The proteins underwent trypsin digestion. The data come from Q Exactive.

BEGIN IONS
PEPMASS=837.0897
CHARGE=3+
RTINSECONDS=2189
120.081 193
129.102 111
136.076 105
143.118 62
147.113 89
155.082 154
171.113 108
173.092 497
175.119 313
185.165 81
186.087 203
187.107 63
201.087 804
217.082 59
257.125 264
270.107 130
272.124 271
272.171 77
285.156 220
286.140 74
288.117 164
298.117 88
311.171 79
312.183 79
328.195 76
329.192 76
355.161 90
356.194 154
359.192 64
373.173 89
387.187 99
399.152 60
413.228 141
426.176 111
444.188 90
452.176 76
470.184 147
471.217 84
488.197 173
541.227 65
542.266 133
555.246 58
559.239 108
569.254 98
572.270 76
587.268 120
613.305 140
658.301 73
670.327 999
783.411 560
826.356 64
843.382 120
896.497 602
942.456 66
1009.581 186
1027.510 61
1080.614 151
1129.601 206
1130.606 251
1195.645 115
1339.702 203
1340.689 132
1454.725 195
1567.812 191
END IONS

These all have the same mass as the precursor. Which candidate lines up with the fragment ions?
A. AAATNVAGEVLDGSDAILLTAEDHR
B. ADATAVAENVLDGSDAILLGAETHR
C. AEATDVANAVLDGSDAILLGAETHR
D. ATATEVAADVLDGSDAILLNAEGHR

Select C (AEATDVANAVLDGSDAILLGAETHR). Matched b and y fragment ions: 3 for A, 16 for B, 22 for C and 3 for D.

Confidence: 99%
Ions assigned:
- y1, 175.119
- y2, 312.183
- y3, 413.228
- y4, 542.266
- y5, 613.305
- y6, 670.327
- y7, 783.411
- y8, 896.497
- y9, 1009.581
- y10, 1080.614
- y11, 1195.645
- y13, 1339.702
- y14, 1454.725
- y15, 1567.812
- b2, 201.087
- b3, 272.124
- b4, 373.173
- b5, 488.197
- b6, 587.268
- b7, 658.301
- b9, 843.382
- b10, 942.456
- b4-H2O, 355.161
- b5-H2O, 470.184
- b6-H2O, 569.254
- b9-NH3, 826.356
- a2, 173.092
- internal-VA-CO, 143.118
- internal-VA, 171.113
- internal-AN, 186.087
- internal-TD, 217.082
- internal-ANA, 257.125
- internal-ATD-H2O, 270.107
- internal-VAN, 285.156
- internal-DVA, 286.140
- internal-ATD, 288.117
- internal-VANA, 356.194
- internal-ATDV, 387.187